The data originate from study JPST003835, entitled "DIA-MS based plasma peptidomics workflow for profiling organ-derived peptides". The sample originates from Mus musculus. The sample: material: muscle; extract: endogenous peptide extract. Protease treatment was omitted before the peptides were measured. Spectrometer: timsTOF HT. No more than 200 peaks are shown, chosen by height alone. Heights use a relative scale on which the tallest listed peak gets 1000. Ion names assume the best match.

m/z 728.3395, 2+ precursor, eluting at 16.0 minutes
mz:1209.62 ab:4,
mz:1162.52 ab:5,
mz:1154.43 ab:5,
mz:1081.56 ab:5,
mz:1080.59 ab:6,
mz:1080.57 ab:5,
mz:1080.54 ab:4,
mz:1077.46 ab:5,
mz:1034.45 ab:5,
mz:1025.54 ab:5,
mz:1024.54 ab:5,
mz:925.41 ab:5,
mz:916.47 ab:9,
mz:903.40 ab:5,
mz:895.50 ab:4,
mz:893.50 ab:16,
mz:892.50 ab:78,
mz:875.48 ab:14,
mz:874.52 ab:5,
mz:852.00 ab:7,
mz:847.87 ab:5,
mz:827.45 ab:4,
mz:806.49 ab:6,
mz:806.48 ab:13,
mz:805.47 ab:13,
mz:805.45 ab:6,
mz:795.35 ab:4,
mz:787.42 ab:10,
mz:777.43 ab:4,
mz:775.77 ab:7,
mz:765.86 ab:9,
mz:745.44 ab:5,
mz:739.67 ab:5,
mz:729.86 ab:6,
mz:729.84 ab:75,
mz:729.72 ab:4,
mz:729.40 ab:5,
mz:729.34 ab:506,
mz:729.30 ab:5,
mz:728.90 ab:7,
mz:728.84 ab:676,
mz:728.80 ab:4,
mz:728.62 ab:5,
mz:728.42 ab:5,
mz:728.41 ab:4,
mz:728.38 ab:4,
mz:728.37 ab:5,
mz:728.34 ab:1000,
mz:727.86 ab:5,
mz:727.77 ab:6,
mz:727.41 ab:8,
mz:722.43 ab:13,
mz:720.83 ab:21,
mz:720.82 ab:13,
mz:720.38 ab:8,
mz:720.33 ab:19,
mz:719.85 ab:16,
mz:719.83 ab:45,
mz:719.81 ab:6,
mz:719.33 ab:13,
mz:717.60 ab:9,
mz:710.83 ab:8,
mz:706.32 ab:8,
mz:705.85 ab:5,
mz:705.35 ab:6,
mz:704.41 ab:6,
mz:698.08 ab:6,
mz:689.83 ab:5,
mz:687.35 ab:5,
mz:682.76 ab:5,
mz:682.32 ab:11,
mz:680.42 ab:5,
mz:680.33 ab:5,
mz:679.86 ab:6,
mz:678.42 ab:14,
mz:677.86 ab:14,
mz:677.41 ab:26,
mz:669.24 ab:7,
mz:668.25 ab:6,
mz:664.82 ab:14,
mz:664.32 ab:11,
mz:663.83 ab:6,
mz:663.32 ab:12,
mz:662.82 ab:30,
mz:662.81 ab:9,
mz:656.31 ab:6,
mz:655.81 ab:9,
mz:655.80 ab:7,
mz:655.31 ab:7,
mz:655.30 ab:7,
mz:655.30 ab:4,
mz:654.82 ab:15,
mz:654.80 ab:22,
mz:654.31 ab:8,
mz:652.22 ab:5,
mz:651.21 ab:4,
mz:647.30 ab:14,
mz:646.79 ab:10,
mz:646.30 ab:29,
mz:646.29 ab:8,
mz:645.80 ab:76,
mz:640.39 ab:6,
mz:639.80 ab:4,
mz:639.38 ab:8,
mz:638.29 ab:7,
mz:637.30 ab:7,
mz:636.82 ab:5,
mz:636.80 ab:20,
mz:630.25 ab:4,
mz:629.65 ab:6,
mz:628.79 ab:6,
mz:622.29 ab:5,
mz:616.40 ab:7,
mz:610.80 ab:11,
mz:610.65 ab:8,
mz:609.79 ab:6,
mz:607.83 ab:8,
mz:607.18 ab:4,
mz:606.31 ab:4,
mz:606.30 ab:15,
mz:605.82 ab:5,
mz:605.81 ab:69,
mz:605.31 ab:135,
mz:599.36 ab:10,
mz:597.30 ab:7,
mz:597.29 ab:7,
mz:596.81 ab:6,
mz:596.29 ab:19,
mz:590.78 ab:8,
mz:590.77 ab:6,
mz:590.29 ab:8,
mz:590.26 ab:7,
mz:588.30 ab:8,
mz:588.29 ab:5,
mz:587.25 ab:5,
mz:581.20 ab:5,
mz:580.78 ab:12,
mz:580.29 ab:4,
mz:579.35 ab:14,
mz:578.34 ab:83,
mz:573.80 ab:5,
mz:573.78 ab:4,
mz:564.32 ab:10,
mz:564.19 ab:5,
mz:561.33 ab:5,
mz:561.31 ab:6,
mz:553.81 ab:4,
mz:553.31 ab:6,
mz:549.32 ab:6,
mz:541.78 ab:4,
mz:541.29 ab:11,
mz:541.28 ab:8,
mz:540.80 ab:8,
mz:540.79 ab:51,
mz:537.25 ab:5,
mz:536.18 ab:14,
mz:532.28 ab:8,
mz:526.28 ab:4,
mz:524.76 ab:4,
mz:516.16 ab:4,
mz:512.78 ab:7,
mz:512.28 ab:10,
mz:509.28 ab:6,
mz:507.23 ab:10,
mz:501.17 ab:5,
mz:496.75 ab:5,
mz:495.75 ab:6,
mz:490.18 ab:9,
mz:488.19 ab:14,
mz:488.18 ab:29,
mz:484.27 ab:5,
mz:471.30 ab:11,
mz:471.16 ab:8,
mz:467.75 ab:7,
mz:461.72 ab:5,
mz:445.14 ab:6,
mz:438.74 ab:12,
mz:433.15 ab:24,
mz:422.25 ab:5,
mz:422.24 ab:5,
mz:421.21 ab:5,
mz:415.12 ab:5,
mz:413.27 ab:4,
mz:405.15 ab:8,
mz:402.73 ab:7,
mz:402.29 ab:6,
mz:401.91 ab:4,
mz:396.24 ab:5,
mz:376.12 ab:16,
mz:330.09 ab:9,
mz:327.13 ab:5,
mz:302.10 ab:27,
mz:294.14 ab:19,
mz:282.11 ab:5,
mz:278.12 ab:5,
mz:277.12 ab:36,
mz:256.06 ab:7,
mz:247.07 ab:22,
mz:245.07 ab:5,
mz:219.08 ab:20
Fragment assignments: 219.08 = a2 | 247.07 = b2 | 277.12 = y2-17 | 278.12 = y2-17 iso1 | 294.14 = y2 | 302.10 = int. DEG | 376.12 = b3 | 405.15 = a4 | 413.27 = int. RKQ | 415.12 = b4-18 | 422.24 = y3 | 433.15 = b4 | 512.28 = y8^2 | 512.78 = y8^2 iso1 | 532.28 = y9-17^2 | 536.18 = a5 | 540.79 = y9^2 | 541.29 = y9^2 iso1 | 561.31 = y4-17 | 564.19 = b5 | 578.34 = y4 | 579.35 = y4 iso1 | 596.29 = y10-18^2 | 605.31 = y10^2 | 605.81 = y10^2 iso1 | 606.30 = y10^2 iso2 | 636.80 = b11-18^2 | 637.30 = b11-18^2 iso1 | 645.80 = b11^2 | 646.30 = b11^2 iso1 | 651.21 = b6 | 654.31 = y11-17^2 | 662.82 = y11^2 | 663.32 = y11^2 iso1 | 663.83 = y11^2 iso2 | 677.41 = y5 | 678.42 = y5 iso1 | 719.33 = precursor-18^2 | 719.83 = precursor-17^2 | 720.33 = precursor-17^2 iso1 | 720.83 = precursor-17^2 iso2 | 728.34 = precursor^2 | 805.47 = y6 | 806.48 = y6 iso1 | 875.48 = y7-17 | 892.50 = y7 | 893.50 = y7 iso1 | 1034.45 = b9 | 1080.57 = y9 | 1162.52 = b10 | 1209.62 = y10
Top candidate: MDEGMSQVRKQF (99%)
Calculated mass: 1454.6646 Da
Error: -0.1 ppm
Explained intensity: 48%
Cleavages seen: 11 of 11
Precursor neutral mass: 1454.664 Da
Residues the ladder does not order: none